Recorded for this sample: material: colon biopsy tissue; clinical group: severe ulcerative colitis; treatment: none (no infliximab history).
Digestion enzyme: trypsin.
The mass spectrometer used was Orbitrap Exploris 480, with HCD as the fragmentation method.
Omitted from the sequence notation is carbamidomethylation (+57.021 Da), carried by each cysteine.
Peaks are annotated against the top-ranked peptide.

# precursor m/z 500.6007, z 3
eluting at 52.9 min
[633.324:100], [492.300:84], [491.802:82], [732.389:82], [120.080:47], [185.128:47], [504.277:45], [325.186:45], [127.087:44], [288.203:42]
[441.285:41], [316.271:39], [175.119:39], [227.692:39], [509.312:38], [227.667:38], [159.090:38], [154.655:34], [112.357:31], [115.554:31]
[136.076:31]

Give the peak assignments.
175.119 -> y1 +R | 288.203 -> y2 +I | 504.277 -> y4 +SE | 633.324 -> y5 +E | 732.389 -> y6 +V | 185.128 -> b2 +IA | 509.312 -> b6 | 325.186 -> PGAV internal

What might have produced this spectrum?
IAPGAVVCVESEIR
Confidence: secure

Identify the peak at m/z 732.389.
m/z 732.389, ion y6, the last 6 residues (VESEIR), charge 1+.